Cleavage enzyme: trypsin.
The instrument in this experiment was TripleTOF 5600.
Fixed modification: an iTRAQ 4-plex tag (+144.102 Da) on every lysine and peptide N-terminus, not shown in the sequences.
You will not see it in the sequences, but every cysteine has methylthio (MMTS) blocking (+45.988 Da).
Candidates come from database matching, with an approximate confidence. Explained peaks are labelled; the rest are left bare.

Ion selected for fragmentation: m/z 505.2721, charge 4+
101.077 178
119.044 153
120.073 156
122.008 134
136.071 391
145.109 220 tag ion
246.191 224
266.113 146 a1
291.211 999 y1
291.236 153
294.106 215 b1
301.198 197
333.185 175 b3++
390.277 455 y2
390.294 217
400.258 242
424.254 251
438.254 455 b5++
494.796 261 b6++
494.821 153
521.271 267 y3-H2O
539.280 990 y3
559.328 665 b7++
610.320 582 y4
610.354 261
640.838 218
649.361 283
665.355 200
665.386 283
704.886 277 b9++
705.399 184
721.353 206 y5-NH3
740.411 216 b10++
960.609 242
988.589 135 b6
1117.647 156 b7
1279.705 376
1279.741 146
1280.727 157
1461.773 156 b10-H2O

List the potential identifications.
CVKPLLEYQACVK
Confidence in the match: 99%

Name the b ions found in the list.
b1, b3, b5, b6, b7, b9 and b10.

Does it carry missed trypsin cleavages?
None were missed.

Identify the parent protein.
Cytochrome b-c1 complex subunit 6-1, mitochondrial (QCR6-1, Q0WWE3), residues 21 to 33 (other genes whose proteins hold it: 4).

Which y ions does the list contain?
y1, y2, y3 and y4.